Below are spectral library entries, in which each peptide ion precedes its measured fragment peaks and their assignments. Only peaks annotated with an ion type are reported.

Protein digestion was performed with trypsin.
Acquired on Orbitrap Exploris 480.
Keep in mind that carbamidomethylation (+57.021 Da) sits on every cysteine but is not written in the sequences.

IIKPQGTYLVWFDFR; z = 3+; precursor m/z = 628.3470
120.081 100 immonium F
136.076 51 immonium Y
159.092 22 immonium W
175.119 16 y1
199.181 20 a2
227.175 7 b2
283.141 4 internal PQG
322.188 49 y2
437.212 5 y3
584.283 27 y4
753.335 11 y5-NH3
770.361 72 y5
869.430 35 y6
901.515 14 b8
982.512 5 y7
1014.600 13 b9
Posterior probability: 99%

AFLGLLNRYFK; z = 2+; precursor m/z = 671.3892
120.081 24 immonium F
129.102 7 y1-H2O
130.086 5 y1-NH3
136.076 6 immonium Y
143.118 2 internal LG-CO
147.113 7 y1
171.113 3 internal LG
191.118 30 a2
200.140 1 internal LN-CO
219.113 25 b2
228.135 2 internal LN
233.165 4 internal FL-CO
261.160 2 internal FL
284.198 3 internal LGL
294.182 3 y2
318.181 2 internal FLG
332.197 3 b3
361.225 2 a4
389.218 6 b4
457.244 2 y3
474.308 3 a5
502.304 1 b5
613.344 3 y4
710.362 3 y5-NH3
727.389 16 y5
823.446 4 y6-NH3
840.474 32 y6
885.533 6 b8
936.533 2 y7-NH3
953.558 18 y7
993.553 12 y8-NH3
1010.578 100 y8
1020.603 4 a9
1048.593 4 b9
1106.639 6 y9-NH3
1123.663 69 y9
1167.670 7 a10
1195.661 6 b10
1270.731 8 y10
1341.770 22 precursor
Posterior probability: 99%

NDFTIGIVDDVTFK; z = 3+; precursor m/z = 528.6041
120.081 46 immonium F
129.102 25 y1-H2O
130.086 7 y1-NH3
147.113 13 y1
230.078 7 b2
284.197 100 internal IGI
294.181 13 y2
330.129 7 internal VDD
377.146 8 b3
395.229 18 y3
431.176 5 internal DDVT
460.183 10 b4-H2O
478.194 6 b4
494.298 10 y4
609.323 16 y5
630.287 7 b6-H2O
648.297 8 b6
724.351 57 y6
823.419 40 y7
993.525 6 y9
Posterior probability: 99%

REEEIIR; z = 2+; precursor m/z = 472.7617
112.087 13 immonium R-NH3
158.092 19 y1-NH3
175.119 100 y1
269.125 4 b2-NH3
271.176 15 y2-NH3
286.151 7 b2
288.203 16 y2
401.287 11 y3
527.210 7 b4-NH3
530.328 5 y4
544.236 40 b4
640.294 9 b5-NH3
657.320 38 b5
770.404 24 b6
788.412 25 y6
Posterior probability: 99%

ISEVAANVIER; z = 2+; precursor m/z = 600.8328
173.128 11 a2
175.119 22 y1
183.113 14 b2-H2O
201.123 19 b2
242.150 12 internal VAA
300.156 4 internal EVA
304.161 4 y2
312.155 20 b3-H2O
316.150 6 internal SEV
330.166 7 b3
342.199 4 y6-H2O^2
356.193 3 internal VAAN
387.188 3 internal SEVA
417.246 6 y3
516.314 4 y4
630.356 18 y5
701.394 42 y6
772.430 100 y7
871.499 44 y8
982.533 4 y9-H2O
1000.542 37 y9
1069.566 5 y10-H2O
1087.573 57 y10
Posterior probability: 99%